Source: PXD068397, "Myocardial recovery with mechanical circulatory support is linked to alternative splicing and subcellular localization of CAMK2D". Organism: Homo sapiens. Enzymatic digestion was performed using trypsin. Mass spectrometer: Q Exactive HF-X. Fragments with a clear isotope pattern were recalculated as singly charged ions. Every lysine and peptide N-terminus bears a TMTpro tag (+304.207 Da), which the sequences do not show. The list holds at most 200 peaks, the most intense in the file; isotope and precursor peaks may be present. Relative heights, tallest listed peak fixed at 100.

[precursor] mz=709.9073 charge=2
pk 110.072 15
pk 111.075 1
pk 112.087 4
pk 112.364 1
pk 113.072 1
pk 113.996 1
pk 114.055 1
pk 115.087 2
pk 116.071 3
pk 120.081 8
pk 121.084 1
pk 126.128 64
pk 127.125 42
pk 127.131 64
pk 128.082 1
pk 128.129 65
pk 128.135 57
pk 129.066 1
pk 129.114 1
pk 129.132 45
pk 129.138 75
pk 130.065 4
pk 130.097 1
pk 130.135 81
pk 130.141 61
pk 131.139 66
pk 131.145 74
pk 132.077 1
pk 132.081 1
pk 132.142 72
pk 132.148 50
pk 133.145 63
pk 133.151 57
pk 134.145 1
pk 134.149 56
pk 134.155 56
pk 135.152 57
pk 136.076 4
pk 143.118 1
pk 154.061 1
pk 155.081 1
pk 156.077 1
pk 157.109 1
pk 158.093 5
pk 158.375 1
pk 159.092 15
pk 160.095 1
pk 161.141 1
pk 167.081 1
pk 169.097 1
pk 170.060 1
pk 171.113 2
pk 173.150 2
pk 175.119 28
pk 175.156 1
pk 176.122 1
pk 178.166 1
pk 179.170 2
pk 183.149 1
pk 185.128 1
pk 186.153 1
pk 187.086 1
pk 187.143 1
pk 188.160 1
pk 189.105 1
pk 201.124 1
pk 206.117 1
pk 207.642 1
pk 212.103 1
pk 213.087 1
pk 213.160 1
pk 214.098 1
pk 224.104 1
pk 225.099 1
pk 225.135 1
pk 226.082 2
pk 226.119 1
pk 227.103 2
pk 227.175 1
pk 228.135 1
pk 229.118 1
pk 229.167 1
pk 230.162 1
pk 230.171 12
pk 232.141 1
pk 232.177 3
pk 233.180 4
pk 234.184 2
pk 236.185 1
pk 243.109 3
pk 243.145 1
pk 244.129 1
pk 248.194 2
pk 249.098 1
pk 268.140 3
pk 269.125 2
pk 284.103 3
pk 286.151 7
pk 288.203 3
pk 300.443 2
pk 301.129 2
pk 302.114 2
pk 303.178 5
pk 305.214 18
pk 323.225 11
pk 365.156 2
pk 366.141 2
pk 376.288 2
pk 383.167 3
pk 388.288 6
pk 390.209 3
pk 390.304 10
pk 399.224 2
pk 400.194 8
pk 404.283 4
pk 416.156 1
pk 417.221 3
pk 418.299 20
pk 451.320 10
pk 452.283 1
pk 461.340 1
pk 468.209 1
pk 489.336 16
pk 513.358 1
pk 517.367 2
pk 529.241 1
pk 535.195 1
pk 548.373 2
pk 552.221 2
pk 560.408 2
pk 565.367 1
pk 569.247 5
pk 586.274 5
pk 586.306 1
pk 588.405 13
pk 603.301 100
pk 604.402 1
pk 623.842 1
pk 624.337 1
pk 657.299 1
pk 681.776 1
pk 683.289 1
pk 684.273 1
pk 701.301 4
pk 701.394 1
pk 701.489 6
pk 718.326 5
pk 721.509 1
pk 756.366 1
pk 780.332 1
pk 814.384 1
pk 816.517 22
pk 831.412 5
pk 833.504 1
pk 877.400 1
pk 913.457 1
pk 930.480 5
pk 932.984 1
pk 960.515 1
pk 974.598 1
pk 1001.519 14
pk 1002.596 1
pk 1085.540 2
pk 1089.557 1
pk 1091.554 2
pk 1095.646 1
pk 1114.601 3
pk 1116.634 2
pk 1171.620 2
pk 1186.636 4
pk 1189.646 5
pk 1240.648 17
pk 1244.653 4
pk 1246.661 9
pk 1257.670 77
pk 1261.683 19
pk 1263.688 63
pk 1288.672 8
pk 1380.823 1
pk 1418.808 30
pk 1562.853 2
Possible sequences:
1) LAVLDWNQR	firm, 99%
Calculated mass: 1417.8002 Da; Backbone bonds with an ion: 8 of 8; From protein: Thialysine N-epsilon-acetyltransferase (SAT2, Q96F10); Position in protein: 127-135; Measured neutral mass: 1417.800 Da; Residues the ladder does not order: none
Assignments:
ion	m/z
y4	603.301
reporter	130.135
reporter	129.138
reporter	131.145
reporter	132.142
reporter	131.139
reporter	128.129
reporter	127.131
reporter	126.128
reporter	133.145
reporter	130.141
reporter	128.135
reporter	135.152
reporter	133.151
reporter	134.149
reporter	134.155
reporter	132.148
reporter	129.132
reporter	127.125
prec	1418.808
y1	175.119
b5	816.517
b1	418.299
intact tag	305.214
b2	489.336
immonium W	159.092
y8	1001.519
b3	588.405
a1	390.304
y3-17	400.194
y2-17	286.151
b4	701.489
y4-17	586.274
y1-17	158.093
y6	831.412
y5	718.326
y2	303.178
y7	930.480
immonium R-17	112.087
y5-17	701.301
NQ internal	243.109
y3	417.221
AV internal	171.113
AVLD internal	399.224
DW internal	302.114
a3	560.408
WN internal	301.129
b7	1116.634
DWN internal	416.156
reporter	134.145
y1+i	176.122
b6	1002.596
a2	461.340
LD internal	229.118
prec-17(2+)	701.394
LDWN internal	529.241
immonium W+i	160.095
AV-28 internal	143.118
y1-18	157.109
a6	974.598
immonium R	129.114
VL internal	213.160
LD-28 internal	201.124
y6-17	814.384
y7-17	913.457